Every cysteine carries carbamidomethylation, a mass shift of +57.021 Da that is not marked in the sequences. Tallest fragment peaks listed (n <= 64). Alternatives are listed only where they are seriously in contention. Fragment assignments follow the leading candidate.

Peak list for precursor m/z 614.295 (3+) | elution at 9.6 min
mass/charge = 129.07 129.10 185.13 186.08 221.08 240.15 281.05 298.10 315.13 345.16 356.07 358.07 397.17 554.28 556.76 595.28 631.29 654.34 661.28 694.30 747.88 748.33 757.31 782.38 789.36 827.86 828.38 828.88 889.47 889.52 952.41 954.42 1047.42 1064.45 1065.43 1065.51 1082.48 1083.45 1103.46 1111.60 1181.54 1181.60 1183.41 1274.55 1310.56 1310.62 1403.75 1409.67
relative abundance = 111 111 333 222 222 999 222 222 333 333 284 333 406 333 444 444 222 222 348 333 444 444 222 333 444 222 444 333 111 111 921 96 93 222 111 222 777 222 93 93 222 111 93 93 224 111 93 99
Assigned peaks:
661.28 y5
789.36 y7 +GA
952.41 y8 +Y
1065.51 y9 +L
889.47 b7
1409.67 b12
Peptide call: HKEHMLLYGADNEQR
Probability: 0.90
PTMs: none; Share of listed intensity explained: 16%; Bond coverage: 5 of 14; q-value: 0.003; Observed mass: 1839.863 Da

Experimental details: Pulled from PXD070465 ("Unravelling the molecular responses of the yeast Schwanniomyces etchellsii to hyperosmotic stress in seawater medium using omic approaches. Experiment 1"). The sample: organism: Schwanniomyces etchellsii; strain: CECT 11406; material: yeast cells. Peptides were generated by digestion with trypsin. For these measurements the instrument was TripleTOF 6600+.